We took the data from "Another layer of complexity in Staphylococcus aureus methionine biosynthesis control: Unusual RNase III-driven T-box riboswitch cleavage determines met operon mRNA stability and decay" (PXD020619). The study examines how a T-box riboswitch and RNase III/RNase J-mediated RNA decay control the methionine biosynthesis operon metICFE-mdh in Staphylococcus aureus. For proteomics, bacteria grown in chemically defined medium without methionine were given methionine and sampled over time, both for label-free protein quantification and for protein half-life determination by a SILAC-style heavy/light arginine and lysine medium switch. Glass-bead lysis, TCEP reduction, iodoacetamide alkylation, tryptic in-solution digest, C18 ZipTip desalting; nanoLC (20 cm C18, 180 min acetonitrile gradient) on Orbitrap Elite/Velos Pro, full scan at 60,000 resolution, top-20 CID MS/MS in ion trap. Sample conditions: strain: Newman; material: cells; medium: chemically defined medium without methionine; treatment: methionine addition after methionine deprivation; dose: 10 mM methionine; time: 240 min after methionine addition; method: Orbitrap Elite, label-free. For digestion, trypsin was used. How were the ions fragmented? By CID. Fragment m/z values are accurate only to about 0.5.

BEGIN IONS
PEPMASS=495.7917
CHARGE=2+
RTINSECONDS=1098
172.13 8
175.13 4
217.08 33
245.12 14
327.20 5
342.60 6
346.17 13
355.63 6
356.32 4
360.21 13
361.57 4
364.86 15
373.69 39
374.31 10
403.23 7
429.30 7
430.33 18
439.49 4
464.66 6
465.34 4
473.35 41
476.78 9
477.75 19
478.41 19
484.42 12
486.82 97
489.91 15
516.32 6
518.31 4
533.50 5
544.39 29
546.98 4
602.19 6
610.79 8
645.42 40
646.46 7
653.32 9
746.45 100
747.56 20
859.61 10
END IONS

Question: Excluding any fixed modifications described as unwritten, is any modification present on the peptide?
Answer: Yes, list carbamidomethylation on K7.

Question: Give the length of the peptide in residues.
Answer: 8 amino acid residues.

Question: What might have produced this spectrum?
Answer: MLTTAIK[Carbamidomethyl]R
Confidence: 90%

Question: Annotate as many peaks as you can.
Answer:
175.13 → y1
217.08 → a2
245.12 → b2
346.17 → b3
360.21 → y2
364.86 → y6-H2O++
373.69 → y6++
429.30 → b4-H2O
430.33 → y7++
473.35 → y3
486.82 → p-H2O++
518.31 → b5
544.39 → y4
645.42 → y5
646.46 → y5 isotope
746.45 → y6
747.56 → y6 isotope
859.61 → y7

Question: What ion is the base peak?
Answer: m/z 746.45 is assigned as y6, that is, the last 6 residues (TTAIKR), charge 1+.

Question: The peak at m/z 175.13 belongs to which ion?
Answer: That peak, m/z 175.13, is y1: the last residue (R), charge 1+.

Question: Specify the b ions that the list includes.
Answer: b2, b3 and b5.

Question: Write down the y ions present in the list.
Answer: y1, y2, y3, y4, y5, y6 and y7.